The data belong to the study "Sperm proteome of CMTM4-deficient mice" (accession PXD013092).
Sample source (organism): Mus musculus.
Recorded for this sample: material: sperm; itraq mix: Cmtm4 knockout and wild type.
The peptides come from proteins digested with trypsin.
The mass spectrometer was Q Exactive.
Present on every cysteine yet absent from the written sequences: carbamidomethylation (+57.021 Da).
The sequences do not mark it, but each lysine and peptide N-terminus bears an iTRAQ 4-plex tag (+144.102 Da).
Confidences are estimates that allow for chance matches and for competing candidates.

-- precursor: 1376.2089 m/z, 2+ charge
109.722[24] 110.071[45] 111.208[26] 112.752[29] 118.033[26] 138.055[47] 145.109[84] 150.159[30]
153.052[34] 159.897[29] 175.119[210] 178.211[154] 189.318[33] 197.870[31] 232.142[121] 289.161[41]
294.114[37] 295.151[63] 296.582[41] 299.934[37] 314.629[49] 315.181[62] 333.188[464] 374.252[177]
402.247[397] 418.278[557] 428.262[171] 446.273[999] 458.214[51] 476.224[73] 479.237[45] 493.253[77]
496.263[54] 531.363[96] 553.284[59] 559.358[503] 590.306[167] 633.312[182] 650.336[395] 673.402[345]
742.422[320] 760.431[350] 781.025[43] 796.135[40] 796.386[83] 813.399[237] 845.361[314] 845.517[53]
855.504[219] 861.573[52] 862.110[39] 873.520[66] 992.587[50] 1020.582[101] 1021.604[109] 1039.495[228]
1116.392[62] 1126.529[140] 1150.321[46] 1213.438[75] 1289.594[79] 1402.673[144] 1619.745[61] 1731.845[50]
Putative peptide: STLINSLFLTDLYSPEYPGPSHR (firm, 99%)
Calculated mass: 2750.4037 Da; Explained intensity: 73%; Cleavages seen: 17 of 22
Explained peaks:
ion	m/z
immonium H	110.071
cleaved tag	145.109
y1	175.119
b1	232.142
y2-NH3	295.151
b2-H2O	315.181
b2	333.188
a3	418.278
b3-H2O	428.262
b3	446.273
PGPSH internal	476.224
y4-NH3	479.237
y4	496.263
a4	531.363
y5	553.284
b4	559.358
y6-NH3	633.312
y6	650.336
b5	673.402
b6-H2O	742.422
b6	760.431
y7	813.399
a7	845.517
b7-H2O	855.504
b7	873.520
a8	992.587
b8	1020.582
y9	1039.495
y10	1126.529
y11	1289.594
y12	1402.673
y15	1731.845